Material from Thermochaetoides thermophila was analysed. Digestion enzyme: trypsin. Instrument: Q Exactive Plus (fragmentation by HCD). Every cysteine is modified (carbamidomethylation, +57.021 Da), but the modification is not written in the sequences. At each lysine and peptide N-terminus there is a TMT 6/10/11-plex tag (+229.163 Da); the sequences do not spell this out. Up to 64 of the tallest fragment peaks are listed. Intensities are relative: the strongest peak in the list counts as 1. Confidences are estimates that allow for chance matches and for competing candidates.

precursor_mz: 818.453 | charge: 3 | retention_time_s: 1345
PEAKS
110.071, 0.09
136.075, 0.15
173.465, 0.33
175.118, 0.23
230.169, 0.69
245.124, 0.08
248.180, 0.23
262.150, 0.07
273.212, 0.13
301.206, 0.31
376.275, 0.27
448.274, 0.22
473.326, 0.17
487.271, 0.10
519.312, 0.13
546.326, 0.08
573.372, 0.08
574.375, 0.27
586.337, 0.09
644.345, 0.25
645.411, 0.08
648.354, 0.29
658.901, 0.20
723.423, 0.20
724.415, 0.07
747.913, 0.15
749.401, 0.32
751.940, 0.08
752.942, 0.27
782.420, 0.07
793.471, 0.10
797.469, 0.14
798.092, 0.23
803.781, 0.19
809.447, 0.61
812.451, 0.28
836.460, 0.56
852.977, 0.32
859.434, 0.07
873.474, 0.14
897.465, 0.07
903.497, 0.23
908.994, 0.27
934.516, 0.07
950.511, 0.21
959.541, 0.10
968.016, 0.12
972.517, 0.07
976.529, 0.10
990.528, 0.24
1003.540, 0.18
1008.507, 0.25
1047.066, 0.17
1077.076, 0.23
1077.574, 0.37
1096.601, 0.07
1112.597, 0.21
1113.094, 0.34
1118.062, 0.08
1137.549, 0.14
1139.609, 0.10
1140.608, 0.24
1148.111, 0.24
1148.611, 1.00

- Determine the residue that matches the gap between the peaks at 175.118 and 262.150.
  Gap: 87.032 | Match: serine (S) | Residue mass: 87.032

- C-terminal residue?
  Arginine, i.e. R.

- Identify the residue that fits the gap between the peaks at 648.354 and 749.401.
  The spacing comes out at 101.047. That corresponds to threonine (T), residue mass 101.048.

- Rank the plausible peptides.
  1. AFAETPIKEGDQAYLVSR, probability 0.99

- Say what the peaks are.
  175.118 y1
262.150 y2
836.460 y7
1008.507 y9
1137.549 y10
747.913 y11²⁺
852.977 y13²⁺
903.497 y14²⁺
968.016 y15²⁺
1003.540 y16²⁺
1077.076 y17²⁺
301.206 b1
448.274 b2
519.312 b3
648.354 b4
749.401 b5
959.541 b7
658.901 b8²⁺
723.423 b9²⁺
751.940 b10²⁺
809.447 b11²⁺
873.474 b12²⁺
908.994 b13²⁺
990.528 b14²⁺
1047.066 b15²⁺
1096.601 b16²⁺
245.124 y2-NH3
273.212 a1
812.451 prec-H2O³⁺
136.075 immonium Y
230.169 tag ion
1077.574 y17²⁺ iso1

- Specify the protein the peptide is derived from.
  Ubiquitin carboxyl-terminal hydrolase-like protein (CTHT_0026420, G0S6J3, Chaetomium thermophilum), residues 1413 to 1430.

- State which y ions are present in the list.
  y1, y2, y7, y9, y10, y11, y13, y14, y15, y16 and y17.

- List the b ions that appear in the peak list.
  b1, b2, b3, b4, b5, b7, b8, b9, b10, b11, b12, b13, b14, b15 and b16.

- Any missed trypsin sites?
  The chain stayed uncut after K8, which makes 1.